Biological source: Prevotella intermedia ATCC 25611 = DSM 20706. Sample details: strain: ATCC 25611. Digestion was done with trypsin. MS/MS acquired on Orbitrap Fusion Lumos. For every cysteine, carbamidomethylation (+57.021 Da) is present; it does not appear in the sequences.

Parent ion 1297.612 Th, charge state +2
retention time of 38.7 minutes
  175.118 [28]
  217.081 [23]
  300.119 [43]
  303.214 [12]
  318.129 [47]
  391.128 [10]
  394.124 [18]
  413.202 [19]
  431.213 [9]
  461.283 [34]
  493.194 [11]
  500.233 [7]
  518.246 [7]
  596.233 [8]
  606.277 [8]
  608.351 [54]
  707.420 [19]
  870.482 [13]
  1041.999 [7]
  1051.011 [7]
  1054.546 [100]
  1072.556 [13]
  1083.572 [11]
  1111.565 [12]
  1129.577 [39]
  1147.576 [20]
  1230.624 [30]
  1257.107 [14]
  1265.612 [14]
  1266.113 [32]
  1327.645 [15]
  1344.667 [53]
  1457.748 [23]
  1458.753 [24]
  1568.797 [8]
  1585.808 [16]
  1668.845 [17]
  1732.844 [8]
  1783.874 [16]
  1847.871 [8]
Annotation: 175.118 is y1, 303.214 is y2, 461.283 is y4, 608.351 is y5, 707.420 is y6, 870.482 is y7, 1072.556 is y8, 1129.577 is y9, 1230.624 is y10, 1344.667 is y11, 1457.748 is y12, 1585.808 is y13, 1732.844 is y14, 1847.871 is y15, 217.081 is b2, 318.129 is b3, 431.213 is b4, 518.246 is b5, 1054.546 is y8-H2O, 1111.565 is y9-H2O, 1327.645 is y11-NH3, 1568.797 is y13-NH3, 1668.845 is y14-CH4SO, 1783.874 is y15-CH4SO, 300.119 is b3-H2O, 413.202 is b4-H2O, 500.233 is b5-H2O, 1265.612 is precursor-CH4SO++, 391.128 is int QDM(ox), 1266.113 is precursor-CH4SO++ isotope, 1458.753 is y12 isotope
Match: SETISTQDM(ox)QLNTGW(ox)YVFGTKR
Estimated probability: 90%
Not ruled out: -
PTMs: oxidation on M9 and oxidation on W15; Theoretical neutral mass: 2593.2119 Da; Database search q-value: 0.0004